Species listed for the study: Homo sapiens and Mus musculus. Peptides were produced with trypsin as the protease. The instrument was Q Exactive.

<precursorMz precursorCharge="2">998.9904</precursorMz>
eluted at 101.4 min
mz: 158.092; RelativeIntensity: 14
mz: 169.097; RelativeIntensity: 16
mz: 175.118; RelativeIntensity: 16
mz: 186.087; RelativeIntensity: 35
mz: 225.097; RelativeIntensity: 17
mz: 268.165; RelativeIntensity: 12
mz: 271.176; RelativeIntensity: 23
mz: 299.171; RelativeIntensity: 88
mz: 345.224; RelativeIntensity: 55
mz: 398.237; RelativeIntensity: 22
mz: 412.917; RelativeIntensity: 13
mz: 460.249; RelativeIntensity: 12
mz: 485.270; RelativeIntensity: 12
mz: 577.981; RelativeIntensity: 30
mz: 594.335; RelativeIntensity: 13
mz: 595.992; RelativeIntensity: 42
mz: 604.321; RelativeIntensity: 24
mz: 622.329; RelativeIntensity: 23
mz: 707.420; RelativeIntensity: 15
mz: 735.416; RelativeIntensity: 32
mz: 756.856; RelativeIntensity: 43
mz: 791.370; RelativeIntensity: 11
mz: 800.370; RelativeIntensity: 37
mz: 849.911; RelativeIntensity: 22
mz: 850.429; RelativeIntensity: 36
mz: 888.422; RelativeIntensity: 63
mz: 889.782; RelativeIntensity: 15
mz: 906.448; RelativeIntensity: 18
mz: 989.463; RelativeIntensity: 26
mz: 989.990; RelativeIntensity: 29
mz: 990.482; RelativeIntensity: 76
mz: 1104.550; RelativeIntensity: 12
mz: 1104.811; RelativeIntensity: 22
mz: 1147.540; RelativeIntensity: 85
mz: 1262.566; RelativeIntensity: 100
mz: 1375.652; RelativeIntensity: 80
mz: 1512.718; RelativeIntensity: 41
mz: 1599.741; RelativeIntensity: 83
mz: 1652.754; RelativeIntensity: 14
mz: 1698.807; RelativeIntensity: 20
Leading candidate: NALVSHLDGTTPVCEDIGR [0.99]
Mods: none; Chemical formula: C83H137N25O30S; Monoisotopic mass: 1995.9684 Da; Precursor error: -1.1 ppm; Explained intensity: 85%; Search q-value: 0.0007; Precursor neutral mass: 1995.966 Da
Interpreted peaks:
mz,ion
158.09,a2
175.12,y1
186.09,b2
225.10,int SH
271.18,a3
299.17,b3
345.22,y3
398.24,b4
460.25,y4
485.27,b5
594.34,a6
604.32,b6-H2O
622.33,b6
707.42,a7
735.42,b7
756.86,y14 2+
791.37,y7
800.37,y15 2+
849.91,y16 2+
888.42,y8
906.45,y17 2+
989.46,y9
989.99,precursor-H2O 2+
990.48,precursor-NH3 2+
1147.54,y11
1262.57,y12
1375.65,y13
1512.72,y14
1599.74,y15
1652.75,b16
1698.81,y16